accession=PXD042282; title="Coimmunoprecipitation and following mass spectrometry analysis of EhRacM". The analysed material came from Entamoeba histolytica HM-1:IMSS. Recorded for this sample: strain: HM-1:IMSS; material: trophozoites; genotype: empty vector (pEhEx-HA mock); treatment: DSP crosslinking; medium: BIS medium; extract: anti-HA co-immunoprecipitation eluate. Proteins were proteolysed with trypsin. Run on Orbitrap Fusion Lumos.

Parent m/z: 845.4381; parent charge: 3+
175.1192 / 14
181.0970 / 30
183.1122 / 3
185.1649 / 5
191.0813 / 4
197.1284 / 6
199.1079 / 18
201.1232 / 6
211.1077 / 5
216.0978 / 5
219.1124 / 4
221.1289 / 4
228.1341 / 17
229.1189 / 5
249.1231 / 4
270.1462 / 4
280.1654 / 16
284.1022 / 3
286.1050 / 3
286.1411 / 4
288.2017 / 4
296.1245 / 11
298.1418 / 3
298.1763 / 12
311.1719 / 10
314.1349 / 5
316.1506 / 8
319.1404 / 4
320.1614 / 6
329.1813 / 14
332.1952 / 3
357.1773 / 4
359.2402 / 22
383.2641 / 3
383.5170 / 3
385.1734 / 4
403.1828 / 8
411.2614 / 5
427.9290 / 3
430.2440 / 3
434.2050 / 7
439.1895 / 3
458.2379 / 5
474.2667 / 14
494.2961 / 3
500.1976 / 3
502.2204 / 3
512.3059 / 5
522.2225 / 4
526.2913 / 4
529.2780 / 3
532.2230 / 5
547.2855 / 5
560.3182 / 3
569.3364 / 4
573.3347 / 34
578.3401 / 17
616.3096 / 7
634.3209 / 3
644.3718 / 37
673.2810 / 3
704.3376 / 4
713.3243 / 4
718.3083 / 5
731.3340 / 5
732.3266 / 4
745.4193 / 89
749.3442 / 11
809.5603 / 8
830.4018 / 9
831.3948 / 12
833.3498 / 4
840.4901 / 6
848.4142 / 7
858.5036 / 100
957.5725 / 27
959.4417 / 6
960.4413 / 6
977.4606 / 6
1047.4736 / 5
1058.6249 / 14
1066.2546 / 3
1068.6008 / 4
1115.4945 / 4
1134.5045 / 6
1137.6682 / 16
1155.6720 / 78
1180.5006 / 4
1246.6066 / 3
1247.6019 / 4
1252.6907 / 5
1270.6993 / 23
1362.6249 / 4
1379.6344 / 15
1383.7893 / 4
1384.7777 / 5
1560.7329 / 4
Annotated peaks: 175.12 y1, 181.10 int PT-H2O, 183.11 int SL-H2O, 199.11 int PT, 201.12 int SL, 211.11 b2-NH3, 216.10 int NT, 219.11 int FA, 221.13 int TF-CO, 228.13 b2, 229.12 int VE, 249.12 int TF, 280.17 int PTV-H2O, 286.14 int AVD, 288.20 y2, 296.12 int DPT-H2O, 298.14 int VES-H2O, 298.18 int PTV, 311.17 b3-H2O, 314.13 int DPT, 316.15 int VES, 320.16 int TFA, 329.18 b3, 357.18 int AVDA, 359.24 y3, 403.18 int VESS, 411.26 int PTVL, 434.21 int NTFA, 458.24 b4-H2O, 474.27 y4, 512.31 int PTVLT, 529.28 b5-H2O, 547.29 b5, 569.34 y11-H2O²⁺, 573.33 y5, 578.34 y11²⁺, 616.31 b6-H2O, 634.32 b6, 644.37 y6, 731.33 b7-H2O, 732.33 b7-NH3, 745.42 y7, 749.34 b7, 830.40 b8-H2O, 831.39 b8-NH3, 840.49 y8-H2O, 848.41 b8, 858.50 y8, 957.57 y9, 959.44 b9-H2O, 960.44 b9-H2O 13C, 977.46 b9, 1058.62 y10, 1134.50 b11-NH3, 1137.67 y11-H2O, 1155.67 y11, 1252.69 y12-H2O, 1270.70 y12, 1379.63 b13, 1383.79 y13
Suggested sequence: LNTFASDVESSLDPTVLTAVDALR - 0.99
PTMs: none; Molecular formula: C110H180N28O40; Bond coverage: 20 of 23; From protein: Purine nucleoside phosphorylase, putative (EHI_200080, C4M7M1); Location: 288-311; Measured neutral mass: 2533.292 Da